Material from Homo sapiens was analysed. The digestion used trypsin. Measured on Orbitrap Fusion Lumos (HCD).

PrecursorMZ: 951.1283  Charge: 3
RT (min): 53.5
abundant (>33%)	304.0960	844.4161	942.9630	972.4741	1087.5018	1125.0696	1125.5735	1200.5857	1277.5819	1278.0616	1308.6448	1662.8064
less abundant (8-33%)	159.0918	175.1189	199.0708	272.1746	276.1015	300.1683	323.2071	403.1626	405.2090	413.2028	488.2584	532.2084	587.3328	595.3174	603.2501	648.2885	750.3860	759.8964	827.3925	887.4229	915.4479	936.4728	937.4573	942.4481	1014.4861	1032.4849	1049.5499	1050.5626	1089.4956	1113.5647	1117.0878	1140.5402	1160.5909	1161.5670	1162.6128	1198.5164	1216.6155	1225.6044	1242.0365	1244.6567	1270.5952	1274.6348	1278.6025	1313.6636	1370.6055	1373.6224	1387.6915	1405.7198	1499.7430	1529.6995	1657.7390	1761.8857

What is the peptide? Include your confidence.
- C(cam)E(me)VEAPGPVHVYWLLDGAPVQDTER	90%

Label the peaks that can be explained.
159.0918  W immonium
175.1189  y1
272.1746  int(WL-CO)
276.1015  a2
300.1683  int(WL)
304.0960  b2
403.1626  b3
405.2090  y3
488.2584  int(PGPVH)
532.2084  b4
587.3328  int(PGPVHV)
603.2501  b5
648.2885  y5
750.3860  y13(2+)
827.3925  y7-NH3
844.4161  y7
915.4479  y8
972.4741  y9
1087.5018  y10
1125.0696  y20(2+)
1125.5735  y20(2+) 13C
1160.5909  y21(2+)
1200.5857  y11
1216.6155  y22-NH3(2+)
1274.6348  b23(2+)
1313.6636  y12
1499.7430  y13
1662.8064  y14
1761.8857  y15

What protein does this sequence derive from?
Inactive tyrosine-protein kinase 7 (PTK7, Q13308), residues 53 to 77.